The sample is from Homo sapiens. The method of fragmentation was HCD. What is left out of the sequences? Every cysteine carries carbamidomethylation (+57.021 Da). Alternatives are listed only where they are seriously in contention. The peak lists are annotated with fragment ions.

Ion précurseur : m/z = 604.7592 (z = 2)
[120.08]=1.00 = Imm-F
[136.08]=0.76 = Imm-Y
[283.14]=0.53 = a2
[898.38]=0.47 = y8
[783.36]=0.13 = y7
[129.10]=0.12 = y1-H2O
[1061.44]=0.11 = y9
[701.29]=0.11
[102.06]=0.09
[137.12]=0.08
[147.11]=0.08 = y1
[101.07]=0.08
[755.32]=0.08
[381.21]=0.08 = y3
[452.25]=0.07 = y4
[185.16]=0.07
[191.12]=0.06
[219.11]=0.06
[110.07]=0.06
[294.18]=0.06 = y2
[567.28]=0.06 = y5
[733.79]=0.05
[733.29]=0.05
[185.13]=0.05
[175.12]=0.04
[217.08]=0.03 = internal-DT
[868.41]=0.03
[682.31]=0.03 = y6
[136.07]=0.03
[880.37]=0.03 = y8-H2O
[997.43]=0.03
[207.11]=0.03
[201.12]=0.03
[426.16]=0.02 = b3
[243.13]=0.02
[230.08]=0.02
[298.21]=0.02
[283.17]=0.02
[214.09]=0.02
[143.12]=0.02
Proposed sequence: FYDTDDASFK
Confidence in the match: 99%
Chemical formula: C55H73N11O20; Backbone bonds with an ion: 9 of 9; Protein: CD302 antigen (CD302, Q8IX05); Protein's organism: Homo sapiens; Observed mass: 1207.504 Da; Stretches of unproven order: none